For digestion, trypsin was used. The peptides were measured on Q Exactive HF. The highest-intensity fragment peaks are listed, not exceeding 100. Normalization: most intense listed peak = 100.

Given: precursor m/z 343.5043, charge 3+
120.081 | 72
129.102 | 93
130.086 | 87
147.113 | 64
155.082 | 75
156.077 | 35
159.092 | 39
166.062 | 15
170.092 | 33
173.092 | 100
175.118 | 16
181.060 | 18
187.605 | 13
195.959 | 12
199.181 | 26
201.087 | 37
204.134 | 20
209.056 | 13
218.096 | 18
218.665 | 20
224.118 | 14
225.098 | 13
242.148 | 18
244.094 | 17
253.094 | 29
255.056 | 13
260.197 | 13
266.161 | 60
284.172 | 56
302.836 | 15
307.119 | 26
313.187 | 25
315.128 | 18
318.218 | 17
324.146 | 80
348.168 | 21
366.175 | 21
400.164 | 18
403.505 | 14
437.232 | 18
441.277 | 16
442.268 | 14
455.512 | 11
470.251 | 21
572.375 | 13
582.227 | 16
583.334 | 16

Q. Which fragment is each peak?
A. 147.113 [y1 +K], 284.172 [y2 +H], 470.251 [y3 +W], 583.334 [y4 +L], 201.087 [b2 +AE], 315.128 [b3 +N], 129.102 [y1-H2O], 130.086 [y1-NH3], 266.161 [y2-H2O], 173.092 [a2], 437.232 [int LWH], 159.092 [imm(W)]

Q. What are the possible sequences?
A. {"AENMLWHK": "99%"}